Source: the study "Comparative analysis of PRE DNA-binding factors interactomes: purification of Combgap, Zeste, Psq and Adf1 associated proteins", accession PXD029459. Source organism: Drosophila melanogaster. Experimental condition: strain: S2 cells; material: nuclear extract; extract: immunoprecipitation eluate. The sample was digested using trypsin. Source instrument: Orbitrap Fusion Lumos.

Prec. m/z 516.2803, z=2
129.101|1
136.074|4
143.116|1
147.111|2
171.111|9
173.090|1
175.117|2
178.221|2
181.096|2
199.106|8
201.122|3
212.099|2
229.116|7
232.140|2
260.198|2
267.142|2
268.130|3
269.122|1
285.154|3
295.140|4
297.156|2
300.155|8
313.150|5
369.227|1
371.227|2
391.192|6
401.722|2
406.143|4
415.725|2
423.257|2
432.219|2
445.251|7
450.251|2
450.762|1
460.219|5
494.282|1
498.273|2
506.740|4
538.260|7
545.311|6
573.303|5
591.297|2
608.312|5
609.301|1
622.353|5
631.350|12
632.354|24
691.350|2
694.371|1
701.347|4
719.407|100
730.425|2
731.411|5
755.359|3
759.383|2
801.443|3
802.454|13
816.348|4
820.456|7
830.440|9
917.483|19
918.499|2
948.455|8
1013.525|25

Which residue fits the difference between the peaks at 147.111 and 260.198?
Subtraction gives 113.087, which matches the residue mass of leucine or isoleucine (L/I) (113.084).

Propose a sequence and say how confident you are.
  GGPTPGAAYLK - 0.99

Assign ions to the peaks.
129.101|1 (y1-H2O+)
136.074|4 (imm. Y)
143.116|1 (unassigned)
147.111|2 (y1+)
171.111|9 (internal-PT-CO)
173.090|1 (unassigned)
175.117|2 (unassigned)
178.221|2 (unassigned)
181.096|2 (internal-PT-H2O)
199.106|8 (internal-PT)
201.122|3 (unassigned)
212.099|2 (b3+)
229.116|7 (unassigned)
232.140|2 (unassigned)
260.198|2 (y2+)
267.142|2 (unassigned)
268.130|3 (unassigned)
269.122|1 (unassigned)
285.154|3 (a4+)
295.140|4 (b4-H2O+)
297.156|2 (internal-PGAA)
300.155|8 (unassigned)
313.150|5 (b4+)
369.227|1 (unassigned)
371.227|2 (unassigned)
391.192|6 (unassigned)
401.722|2 (y8-H2O++)
406.143|4 (unassigned)
415.725|2 (unassigned)
423.257|2 (y3+)
432.219|2 (unassigned)
445.251|7 (unassigned)
450.251|2 (y9-H2O++)
450.762|1 (unassigned)
460.219|5 (internal-PGAAY)
494.282|1 (unassigned)
498.273|2 (unassigned)
506.740|4 (unassigned)
538.260|7 (b7+)
545.311|6 (unassigned)
573.303|5 (internal-PGAAYL)
591.297|2 (b8-H2O+)
608.312|5 (unassigned)
609.301|1 (b8+)
622.353|5 (y6+)
631.350|12 (unassigned)
632.354|24 (unassigned)
691.350|2 (unassigned)
694.371|1 (unassigned)
701.347|4 (unassigned)
719.407|100 (y7+)
730.425|2 (unassigned)
731.411|5 (unassigned)
755.359|3 (unassigned)
759.383|2 (unassigned)
801.443|3 (unassigned)
802.454|13 (y8-H2O+)
816.348|4 (unassigned)
820.456|7 (y8+)
830.440|9 (unassigned)
917.483|19 (unassigned)
918.499|2 (unassigned)
948.455|8 (unassigned)
1013.525|25 (unassigned)

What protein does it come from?
LP18708p (nocte, Q9W2U7), residues 2049 to 2059.

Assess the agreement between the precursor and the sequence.
By calculation the m/z is 516.2796, which means an error of +1.3 ppm.

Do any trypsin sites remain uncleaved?
Zero missed sites.